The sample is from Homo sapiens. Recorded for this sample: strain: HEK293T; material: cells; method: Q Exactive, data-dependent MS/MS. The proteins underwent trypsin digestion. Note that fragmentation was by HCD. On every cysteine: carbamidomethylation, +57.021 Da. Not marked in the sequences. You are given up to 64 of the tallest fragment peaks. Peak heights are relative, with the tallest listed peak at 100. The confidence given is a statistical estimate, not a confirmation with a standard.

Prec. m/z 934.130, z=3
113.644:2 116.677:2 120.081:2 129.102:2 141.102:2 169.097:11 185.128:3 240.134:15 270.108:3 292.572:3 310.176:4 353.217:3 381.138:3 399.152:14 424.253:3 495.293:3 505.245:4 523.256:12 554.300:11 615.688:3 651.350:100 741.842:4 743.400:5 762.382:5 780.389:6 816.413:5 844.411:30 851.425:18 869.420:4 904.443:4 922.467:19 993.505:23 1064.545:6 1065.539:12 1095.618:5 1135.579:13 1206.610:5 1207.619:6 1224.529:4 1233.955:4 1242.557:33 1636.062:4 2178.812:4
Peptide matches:
- RCGTLGAQPDGEPAALAAAAAAEPPFYK (90%)
Elemental formula: C123H190N34O39S
Monoisotopic mass: 2799.3650 Da
Backbone bonds with an ion: 12 of 27
Protein: Insulin receptor substrate 4 (IRS4, O14654)
Measured neutral mass: 2799.368 Da
Residues the ladder does not order: R1-Q8, P9-E12, P13-L16, P25-F26, Y27-K28
Interpreted peaks: immonium F 120.08; y1-H2O 129.10; internal-PA-CO 141.10; internal-PA 169.10; internal-AL 185.13; internal-PAA 240.13; internal-PDG 270.11; y2 310.18; internal-PAAL 353.22; internal-PDGE 399.15; internal-PAALA 424.25; internal-PAALAA 495.29; internal-PPFY 505.25; y4 554.30; y5 651.35; y6-H2O 762.38; y6 780.39; a8 816.41; b8 844.41; y7 851.43; b19++ 904.44; y8 922.47; y9 993.51; y10 1064.55; y11 1135.58; y12 1206.61; y12 isotope 1207.62; b12-H2O 1224.53; b12 1242.56